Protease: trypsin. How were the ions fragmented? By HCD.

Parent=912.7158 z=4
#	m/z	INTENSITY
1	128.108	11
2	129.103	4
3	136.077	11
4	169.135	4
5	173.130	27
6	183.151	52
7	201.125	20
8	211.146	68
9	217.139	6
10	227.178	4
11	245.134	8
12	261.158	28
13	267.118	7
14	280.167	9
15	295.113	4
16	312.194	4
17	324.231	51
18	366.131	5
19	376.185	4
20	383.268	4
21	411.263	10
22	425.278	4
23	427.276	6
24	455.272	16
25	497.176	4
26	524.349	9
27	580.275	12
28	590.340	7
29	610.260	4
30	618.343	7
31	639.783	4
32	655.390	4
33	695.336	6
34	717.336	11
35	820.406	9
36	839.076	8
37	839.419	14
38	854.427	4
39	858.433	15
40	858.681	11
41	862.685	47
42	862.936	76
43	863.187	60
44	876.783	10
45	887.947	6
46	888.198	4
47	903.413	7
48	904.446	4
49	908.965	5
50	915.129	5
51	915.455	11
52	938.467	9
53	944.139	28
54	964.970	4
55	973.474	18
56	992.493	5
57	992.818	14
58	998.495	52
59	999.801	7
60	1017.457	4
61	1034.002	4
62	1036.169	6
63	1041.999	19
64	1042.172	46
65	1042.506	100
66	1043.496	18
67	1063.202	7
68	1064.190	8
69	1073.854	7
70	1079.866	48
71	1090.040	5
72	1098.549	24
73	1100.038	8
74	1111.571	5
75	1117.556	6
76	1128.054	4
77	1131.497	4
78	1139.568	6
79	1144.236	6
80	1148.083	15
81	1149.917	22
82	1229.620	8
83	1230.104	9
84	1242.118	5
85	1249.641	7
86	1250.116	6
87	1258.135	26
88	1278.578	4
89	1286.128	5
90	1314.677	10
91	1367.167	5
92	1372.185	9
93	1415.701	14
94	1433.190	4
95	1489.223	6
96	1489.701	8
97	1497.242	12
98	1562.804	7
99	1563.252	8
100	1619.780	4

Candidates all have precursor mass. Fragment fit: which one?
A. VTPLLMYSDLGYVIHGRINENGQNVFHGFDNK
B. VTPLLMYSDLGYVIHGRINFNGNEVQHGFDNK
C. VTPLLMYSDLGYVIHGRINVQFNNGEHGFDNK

VTPLLMYSDLGYVIHGRINVQFNNGEHGFDNK, listed as C. How many b and y ions match? 28 for A, 28 for B and 31 for C.

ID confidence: 0.99
Annotated peaks: y2 at 261.16, y3 at 376.19, y5 at 580.28, y6 at 717.34, y8 at 903.41, y9 at 1017.46, y10 at 1131.50, y11 at 1278.58, y11++ at 639.78, y17++ at 973.47, y18++ at 1042.00, y19++ at 1098.55, y20++ at 1148.08, y21++ at 1229.62, y22++ at 1258.14, y22+++ at 839.08, y23++ at 1314.68, y23+++ at 876.78, y24++ at 1372.19, y24+++ at 915.13, y25++ at 1415.70, y25+++ at 944.14, y26++ at 1497.24, y26+++ at 998.50, y27+++ at 1042.17, y28+++ at 1079.87, y29+++ at 1117.56, y30+++ at 1149.92, y30++++ at 862.69, y31++++ at 887.95, b2 at 201.13, b4 at 411.26, b5 at 524.35, b6 at 655.39, y1-H2O at 129.10, y17-NH3++ at 964.97, y19-NH3++ at 1090.04, y20-NH3++ at 1139.57, b3-H2O at 280.17, a2 at 173.13, a4 at 383.27, internal-PL-CO at 183.15, internal-PL at 211.15, internal-LM-CO at 217.14, internal-LL at 227.18, internal-LM at 245.13, internal-MY-CO at 267.12, internal-MY at 295.11, internal-TPL at 312.19, internal-PLL at 324.23, internal-YSD at 366.13, internal-TPLL at 425.28, internal-PLLM at 455.27, internal-MYSD at 497.18, immonium Y at 136.08, y30++++ isotope at 862.94, y30++++ 2nd isotope at 863.19, y31++++ isotope at 888.20, y24+++ isotope at 915.46, y27+++ isotope at 1042.51